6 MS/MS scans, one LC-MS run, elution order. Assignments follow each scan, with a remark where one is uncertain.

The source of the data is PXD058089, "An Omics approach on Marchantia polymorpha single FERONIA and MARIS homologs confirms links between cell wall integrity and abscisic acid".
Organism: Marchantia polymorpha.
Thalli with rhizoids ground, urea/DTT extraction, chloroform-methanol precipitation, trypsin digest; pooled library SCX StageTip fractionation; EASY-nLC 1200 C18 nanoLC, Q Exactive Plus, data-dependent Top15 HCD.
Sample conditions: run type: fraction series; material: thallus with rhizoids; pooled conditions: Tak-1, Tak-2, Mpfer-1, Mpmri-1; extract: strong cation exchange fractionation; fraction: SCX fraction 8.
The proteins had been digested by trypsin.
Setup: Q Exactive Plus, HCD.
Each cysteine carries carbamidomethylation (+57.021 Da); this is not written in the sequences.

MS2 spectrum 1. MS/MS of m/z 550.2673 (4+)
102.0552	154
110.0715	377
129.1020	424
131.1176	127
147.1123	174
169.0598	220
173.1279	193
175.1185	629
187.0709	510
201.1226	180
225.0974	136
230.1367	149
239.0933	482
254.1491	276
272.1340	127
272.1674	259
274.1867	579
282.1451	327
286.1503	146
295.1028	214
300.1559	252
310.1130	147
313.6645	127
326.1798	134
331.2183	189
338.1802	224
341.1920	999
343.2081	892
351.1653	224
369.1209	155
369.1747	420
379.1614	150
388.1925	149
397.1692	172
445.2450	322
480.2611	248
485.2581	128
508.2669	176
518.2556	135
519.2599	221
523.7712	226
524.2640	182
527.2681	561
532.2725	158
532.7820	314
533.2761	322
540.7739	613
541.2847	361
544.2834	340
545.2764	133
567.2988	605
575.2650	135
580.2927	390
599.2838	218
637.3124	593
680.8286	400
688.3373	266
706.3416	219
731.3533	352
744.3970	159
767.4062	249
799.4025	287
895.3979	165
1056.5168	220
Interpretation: AEGHTLQTSNGSALQQEDRR
Certainty: highly likely, 90%
Mods: none
Calculated monoisotopic mass: 2197.0472 Da
Backbone bonds with an ion: 7 of 19
Order not fixed by the main ion series: A1-Q7, G11-S12, A13-D18
What each peak is: 175.1185 y1, 637.3124 y11(2+), 680.8286 y12(2+), 580.2927 y10(2+), 110.0715 H immonium, 731.3533 y13(2+), 331.2183 y2, 508.2669 y8(2+), 102.0552 E immonium

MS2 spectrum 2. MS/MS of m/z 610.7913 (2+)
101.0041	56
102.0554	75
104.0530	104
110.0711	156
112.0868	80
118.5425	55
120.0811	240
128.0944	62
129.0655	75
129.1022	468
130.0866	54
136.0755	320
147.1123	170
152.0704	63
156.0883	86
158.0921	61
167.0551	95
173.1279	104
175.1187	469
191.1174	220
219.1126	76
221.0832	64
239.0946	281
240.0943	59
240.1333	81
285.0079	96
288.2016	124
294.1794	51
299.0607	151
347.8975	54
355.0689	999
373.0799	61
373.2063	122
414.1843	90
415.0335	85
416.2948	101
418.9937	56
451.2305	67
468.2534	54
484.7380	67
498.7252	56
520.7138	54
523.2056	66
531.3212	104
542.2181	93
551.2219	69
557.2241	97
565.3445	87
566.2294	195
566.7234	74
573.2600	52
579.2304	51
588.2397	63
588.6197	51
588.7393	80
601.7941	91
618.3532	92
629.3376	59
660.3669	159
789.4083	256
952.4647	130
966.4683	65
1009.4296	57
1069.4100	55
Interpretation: unknown

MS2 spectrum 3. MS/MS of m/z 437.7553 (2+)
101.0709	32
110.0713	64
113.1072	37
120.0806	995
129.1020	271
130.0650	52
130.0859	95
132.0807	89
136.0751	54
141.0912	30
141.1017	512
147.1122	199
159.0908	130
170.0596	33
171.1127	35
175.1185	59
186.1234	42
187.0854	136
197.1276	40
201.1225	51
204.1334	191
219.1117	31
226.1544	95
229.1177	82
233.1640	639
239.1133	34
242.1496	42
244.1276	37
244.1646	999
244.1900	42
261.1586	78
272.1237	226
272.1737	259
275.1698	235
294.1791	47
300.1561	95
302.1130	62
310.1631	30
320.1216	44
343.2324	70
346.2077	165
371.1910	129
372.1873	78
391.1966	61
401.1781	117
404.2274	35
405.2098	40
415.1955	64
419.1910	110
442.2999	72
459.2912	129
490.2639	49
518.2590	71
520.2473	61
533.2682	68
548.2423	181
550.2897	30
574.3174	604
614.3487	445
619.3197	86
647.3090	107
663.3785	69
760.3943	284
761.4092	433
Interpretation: LFEAGLPK
Certainty: more likely than not, 70%
What each peak is: 244.1646 y2, 120.0806 F immonium, 233.1640 a2, 614.3487 y6, 761.4092 y7, 129.1020 y1-H2O, 147.1122 y1, 371.1910 int. EAGL, 226.1544 y2-H2O, 130.0859 y1-NH3, 372.1873 b3-H2O, 261.1586 b2, 518.2590 b5, 490.2639 a5, 242.1496 int. AGL, 171.1127 int. GL
Likely interfering peptide: LWDLAAGK, charge 2, m/z 437.25; its peaks: 204.1334 y2, 275.1698 y3, 346.2077 y4, 415.1955 b3, 459.2912 y5, 574.3174 y6, 760.3943 y7

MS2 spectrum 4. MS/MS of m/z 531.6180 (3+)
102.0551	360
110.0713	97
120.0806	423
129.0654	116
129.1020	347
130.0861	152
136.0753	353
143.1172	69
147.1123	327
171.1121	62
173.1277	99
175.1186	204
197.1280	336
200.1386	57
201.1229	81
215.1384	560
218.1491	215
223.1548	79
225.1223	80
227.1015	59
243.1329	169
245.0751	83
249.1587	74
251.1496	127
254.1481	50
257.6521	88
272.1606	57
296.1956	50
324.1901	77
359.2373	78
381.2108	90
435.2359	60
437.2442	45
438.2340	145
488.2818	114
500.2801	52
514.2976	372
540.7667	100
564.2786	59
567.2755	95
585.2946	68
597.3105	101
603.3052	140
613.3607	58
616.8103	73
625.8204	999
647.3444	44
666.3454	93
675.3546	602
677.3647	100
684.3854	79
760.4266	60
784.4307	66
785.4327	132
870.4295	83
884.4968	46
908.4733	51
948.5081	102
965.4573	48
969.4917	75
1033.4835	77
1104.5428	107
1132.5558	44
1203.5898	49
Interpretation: no peptide assigned

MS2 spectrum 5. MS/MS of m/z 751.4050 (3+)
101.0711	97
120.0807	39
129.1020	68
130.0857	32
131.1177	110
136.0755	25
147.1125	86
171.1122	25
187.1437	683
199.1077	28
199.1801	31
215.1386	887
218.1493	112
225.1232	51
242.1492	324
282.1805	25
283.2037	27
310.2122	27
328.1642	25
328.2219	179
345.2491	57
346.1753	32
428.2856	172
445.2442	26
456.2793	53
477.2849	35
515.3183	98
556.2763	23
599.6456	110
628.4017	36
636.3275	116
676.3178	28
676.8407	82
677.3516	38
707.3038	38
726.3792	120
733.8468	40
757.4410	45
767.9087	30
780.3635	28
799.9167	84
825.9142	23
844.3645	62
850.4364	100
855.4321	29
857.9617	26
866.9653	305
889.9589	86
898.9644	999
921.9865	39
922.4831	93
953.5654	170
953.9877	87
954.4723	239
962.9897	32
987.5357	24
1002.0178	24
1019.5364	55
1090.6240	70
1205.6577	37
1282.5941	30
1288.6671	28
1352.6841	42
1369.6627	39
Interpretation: not identified

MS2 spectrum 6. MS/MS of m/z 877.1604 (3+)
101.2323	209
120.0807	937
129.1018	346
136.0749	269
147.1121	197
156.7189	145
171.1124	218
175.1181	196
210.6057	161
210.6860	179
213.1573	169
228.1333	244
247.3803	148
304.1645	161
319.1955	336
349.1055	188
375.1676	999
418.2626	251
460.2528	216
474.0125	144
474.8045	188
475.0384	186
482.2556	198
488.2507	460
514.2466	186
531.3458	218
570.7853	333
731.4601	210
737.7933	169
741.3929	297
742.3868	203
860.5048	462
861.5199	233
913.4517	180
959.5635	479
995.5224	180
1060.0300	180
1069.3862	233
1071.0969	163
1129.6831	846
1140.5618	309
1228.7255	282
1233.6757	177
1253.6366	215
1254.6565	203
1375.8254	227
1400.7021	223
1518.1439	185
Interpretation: not identified